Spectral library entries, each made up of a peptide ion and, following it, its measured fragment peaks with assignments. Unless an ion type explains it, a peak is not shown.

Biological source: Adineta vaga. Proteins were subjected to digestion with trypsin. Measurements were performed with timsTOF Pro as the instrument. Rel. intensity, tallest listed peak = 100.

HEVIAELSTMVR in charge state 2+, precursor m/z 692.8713
239.114 | 2 a2; 249.098 | 2 b2-H2O; 267.109 | 10 b2; 348.168 | 9 b3-H2O; 366.178 | 11 b3; 451.267 | 3 a4; 479.263 | 6 b4; 506.279 | 1 y4
550.297 | 2 b5; 593.307 | 6 y5; 679.343 | 3 b6; 706.392 | 9 y6; 792.423 | 2 b7; 835.435 | 11 y7; 906.472 | 19 y8; 1002.522 | 2 y9-NH3
1019.555 | 22 y9; 1118.625 | 25 y10; 1247.668 | 11 y11; 1384.728 | 100 precursor
Certainty: confident

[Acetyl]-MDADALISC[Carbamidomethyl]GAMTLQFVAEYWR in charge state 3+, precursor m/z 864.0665
258.107 | 7 ADA internal; 289.086 | 15 b2; 302.097 | 24 DAD internal; 332.129 | 7 a3; 360.123 | 13 b3; 361.197 | 14 y2; 373.139 | 11 DADA internal; 376.128 | 9 SC[Carbamidomethyl]GA internal
475.149 | 62 b4; 524.264 | 27 y3; 546.187 | 100 b5; 641.260 | 6 b6-H2O; 653.306 | 35 y4; 659.269 | 60 b6; 724.342 | 73 y5; 772.357 | 34 b7
823.414 | 44 y6; 859.387 | 10 b8; 900.913 | 6 y15-H2O^2; 970.484 | 58 y7; 1080.530 | 9 y8-H2O; 1098.538 | 52 y8; 1211.623 | 14 y9; 1312.672 | 13 y10
1443.706 | 9 y11
Certainty: confident

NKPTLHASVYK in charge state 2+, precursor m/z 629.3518
310.174 | 13 y2; 496.277 | 6 y4; 508.280 | 4 y9^2; 554.328 | 3 b5; 567.319 | 2 y5; 572.327 | 7 y10^2; 607.322 | 6 PTLHAS internal; 704.374 | 15 y6
762.424 | 2 b7; 817.457 | 7 y7; 930.515 | 3 b9-H2O; 948.525 | 6 b9; 997.539 | 4 y9-H2O; 1015.559 | 100 y9; 1257.693 | 68 precursor
Certainty: confident

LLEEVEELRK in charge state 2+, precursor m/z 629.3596
227.177 | 6 b2; 231.097 | 3 EE-CO internal; 243.135 | 2 LE internal; 259.093 | 3 EE internal; 356.220 | 6 b3; 358.162 | 2 EEV internal; 372.178 | 4 LEE internal; 387.227 | 2 y6^2
416.300 | 8 y3; 457.266 | 3 a4; 471.247 | 3 LEEV internal; 485.263 | 12 b4; 487.206 | 2 EEVE internal; 528.277 | 2 EELR internal; 545.343 | 16 y4; 556.334 | 2 a5
584.333 | 3 b5; 620.356 | 2 precursor-H2O^2; 656.373 | 4 y5-H2O; 657.353 | 3 y5-NH3; 674.383 | 47 y5; 756.425 | 2 y6-NH3; 773.452 | 44 y6; 884.481 | 6 y7-H2O
902.495 | 49 y7; 1013.524 | 29 y8-H2O; 1031.538 | 100 y8; 1126.618 | 2 y9-H2O; 1127.616 | 2 y9-H2O iso1; 1144.624 | 42 y9; 1257.709 | 79 precursor
Certainty: confident

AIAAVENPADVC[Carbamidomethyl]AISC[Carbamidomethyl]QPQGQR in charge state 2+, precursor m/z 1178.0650
327.203 | 2 b4; 360.200 | 2 y3; 426.272 | 4 b5; 555.316 | 5 b6; 585.312 | 15 y5; 641.362 | 1 a7; 652.330 | 3 b7-NH3; 669.358 | 9 b7
713.371 | 4 y6; 837.449 | 2 b9; 873.400 | 4 y7; 952.475 | 3 b10; 960.430 | 15 y8; 1033.522 | 1 b11-H2O; 1051.541 | 6 b11; 1073.519 | 1 y9
1144.551 | 3 y10; 1211.572 | 2 b12; 1304.581 | 6 y11; 1395.690 | 1 b14; 1403.647 | 1 y12; 1686.767 | 1 y15; 1800.813 | 2 y16; 1929.852 | 1 y17
2028.927 | 2 y18; 2099.959 | 2 y19; 2170.995 | 3 y20; 2355.118 | 100 precursor
Certainty: confident